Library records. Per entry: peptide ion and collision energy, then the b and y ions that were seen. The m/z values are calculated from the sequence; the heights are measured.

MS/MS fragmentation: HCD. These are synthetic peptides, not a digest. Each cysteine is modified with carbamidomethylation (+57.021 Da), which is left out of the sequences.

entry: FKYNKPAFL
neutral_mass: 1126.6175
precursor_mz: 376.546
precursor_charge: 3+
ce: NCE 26
mz_values: [132.102,276.171,279.170,425.235,439.234,447.260,490.782,498.769,553.277,681.372,849.462]
intensity_values: [999,395,156,124,232,77,154,134,125,120,307]
label: ["y1","b2","y2","b7^2","b3","y4","y8^2","b8^2","b4","b5","b7"]

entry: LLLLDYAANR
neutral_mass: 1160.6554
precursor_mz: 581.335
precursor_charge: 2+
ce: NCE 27
mz_values: [175.119,227.175,289.162,340.259,355.167,360.199,411.709,431.236,453.344,468.251,524.793,568.370,594.299,709.326,731.434,802.471,822.410,935.495,1048.579]
intensity_values: [20,999,31,411,4,91,14,159,33,90,23,26,354,878,6,4,818,923,74]
label: ["y1","b2","y2","b3","y6^2","y3","y7^2","y4","b4","y8^2","y9^2","b5","y5","y6","b6","b7","y7","y8","y9"]

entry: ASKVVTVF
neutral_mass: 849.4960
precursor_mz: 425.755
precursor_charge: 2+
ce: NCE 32
mz_values: [159.076,166.086,243.158,265.155,287.171,386.240,485.308,586.356,685.424]
intensity_values: [30,999,25,55,67,176,124,163,45]
label: ["b2","y1","b5^2","y2","b3","b4","b5","b6","b7"]

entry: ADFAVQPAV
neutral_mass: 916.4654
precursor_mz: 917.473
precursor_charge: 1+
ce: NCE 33
mz_values: [118.086,187.071,189.123,286.176,334.140,405.177,504.245,632.304,729.357]
intensity_values: [22,35,197,303,999,719,196,27,7]
label: ["y1","b2","y2","y3","b3","b4","b5","b6","b7"]

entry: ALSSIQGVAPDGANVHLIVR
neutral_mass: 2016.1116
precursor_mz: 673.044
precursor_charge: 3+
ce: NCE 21
mz_values: [175.119,185.128,272.160,359.193,387.271,472.277,489.796,500.355,595.836,600.335,631.354,657.357,680.888,709.399,756.425,773.428,827.462,829.970,850.526,873.487,917.003,1039.542,1190.664]
intensity_values: [18,136,53,126,22,156,101,26,514,120,817,38,187,999,112,912,41,275,22,133,286,23,64]
label: ["y1","b2","b3","b4","y3","b5","y9^2","y4","y11^2","b6","y12^2","b7","y13^2","y14^2","b8","y15^2","b9","y16^2","y7","y17^2","y18^2","b11","y11"]

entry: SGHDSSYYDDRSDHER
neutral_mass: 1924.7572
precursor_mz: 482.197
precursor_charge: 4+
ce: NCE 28
mz_values: [145.061,175.119,221.114,267.132,282.120,286.109,304.162,305.474,343.816,397.147,398.171,400.194,441.220,452.525,457.707,484.179,515.221,571.211,594.575,596.753,613.582,678.284,721.800,734.274,743.279]
intensity_values: [9,45,22,18,34,12,31,121,10,42,192,46,86,75,250,47,712,207,21,999,26,152,33,146,22]
label: ["b2","y1","y3^2","y6^3","b3","b6^2","y2","y7^3","y8^3","b4","y9^3","y6^2","y3","y10^3","y7^2","b5","y8^2","b6","y14^3","y9^2","y15^3","y10^2","y11^2","b7","b13^2"]

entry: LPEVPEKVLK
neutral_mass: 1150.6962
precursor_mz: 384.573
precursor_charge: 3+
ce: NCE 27
mz_values: [147.113,211.144,244.184,260.197,340.187,357.231,359.265,406.766,439.255,446.761,471.287,487.360,519.813,713.456,812.524,892.514,941.567]
intensity_values: [119,50,21,80,21,102,36,43,21,29,26,35,999,428,147,20,84]
label: ["y1","b2","y4^2","y2","b3","y6^2","y3","y7^2","b4","b8^2","y8^2","y4","y9^2","y6","y7","b8","y8"]

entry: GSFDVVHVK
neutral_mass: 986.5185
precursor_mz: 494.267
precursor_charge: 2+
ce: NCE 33
mz_values: [145.061,147.113,246.181,291.192,292.129,348.706,383.240,407.156,421.214,422.240,465.756,482.309,506.225,581.377,605.293,696.404,742.352,841.420,843.472,930.504]
intensity_values: [321,251,314,33,25,43,768,177,13,339,81,591,52,548,8,999,34,16,251,3]
label: ["b2","y1","y2","y5^2","b3","y6^2","y3","b4","b8^2","y7^2","y8^2","y4","b5","y5","b6","y6","b7","b8","y7","y8"]

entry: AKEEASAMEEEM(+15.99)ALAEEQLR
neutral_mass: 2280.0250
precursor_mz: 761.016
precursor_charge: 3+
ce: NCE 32
mz_values: [175.119,200.139,288.203,329.182,416.262,458.225,529.262,545.304,603.253,616.294,674.347,676.771,687.331,745.384,818.371,858.468,929.505,947.414,1334.626]
intensity_values: [164,58,61,26,77,55,69,188,29,33,377,29,145,999,104,494,310,112,24]
label: ["y1","b2","y2","b3","y3","b4","b5","y4","b11^2","b6","y5","b12^2","b7","y6","b8","y7","y8","b9","y11"]

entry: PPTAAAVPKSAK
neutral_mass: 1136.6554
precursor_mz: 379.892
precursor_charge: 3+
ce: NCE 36
mz_values: [147.113,195.113,217.142,218.150,265.668,296.160,305.182,315.203,367.198,386.240,421.758,433.277,438.235,509.272,530.330,608.340,629.398,700.435,771.472,842.509,943.557]
intensity_values: [261,49,5,148,166,169,774,10,408,18,3,278,919,683,999,56,60,50,55,38,25]
label: ["y1","b2","y4^2","y2","y5^2","b3","y3","y6^2","b4","y8^2","y9^2","y4","b5","b6","y5","b7","y6","y7","y8","y9","y10"]

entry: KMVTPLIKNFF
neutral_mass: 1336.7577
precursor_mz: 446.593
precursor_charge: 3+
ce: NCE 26
mz_values: [166.086,230.633,260.143,279.159,313.155,334.692,335.701,359.211,392.243,427.198,439.760,456.291,460.259,490.284,513.312,555.293,557.312,586.847,605.339,668.377,670.396,781.461,783.480,878.513,911.575]
intensity_values: [693,29,22,127,78,170,32,135,9,75,336,24,978,18,153,575,466,395,13,999,465,126,156,61,38]
label: ["y1","b4^2","b2","b5^2","y2","y5^2","b6^2","b3","b7^2","y3","y7^2","b8^2","b4","y8^2","b9^2","y4","b5","b10^2","y10^2","y5","b6","y6","b7","y7","b8"]

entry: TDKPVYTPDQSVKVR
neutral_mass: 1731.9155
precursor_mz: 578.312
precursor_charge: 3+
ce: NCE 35
mz_values: [175.119,201.645,217.082,251.179,274.187,294.695,345.177,352.684,358.724,402.282,403.208,416.238,442.230,464.764,501.351,509.248,515.288,541.298,588.383,596.820,646.354,694.880,704.361,716.441,758.928,805.409,816.441,831.468,928.521,1017.489,1029.569,1192.632,1291.700]
intensity_values: [180,15,96,26,99,45,76,7,91,242,24,71,25,850,182,30,221,101,386,149,67,323,143,392,27,113,6,233,999,26,217,317,44]
label: ["y1","y3^2","b2","y4^2","y2","y5^2","b3","b6^2","y6^2","y3","b7^2","y7^2","b4","y8^2","y4","b9^2","y9^2","b5","y5","y10^2","y11^2","y12^2","b6","y6","y13^2","b7","y14^2","y7","y8","b9","y9","y10","y11"]

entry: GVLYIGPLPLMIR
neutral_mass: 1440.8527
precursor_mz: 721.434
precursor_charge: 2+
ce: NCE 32
mz_values: [157.097,175.119,270.181,288.203,433.245,546.329,603.350,629.380,896.539,1009.623,1172.686]
intensity_values: [59,105,494,21,317,179,60,26,999,403,183]
label: ["b2","y1","b3","y2","b4","b5","b6","y5","y8","y9","y10"]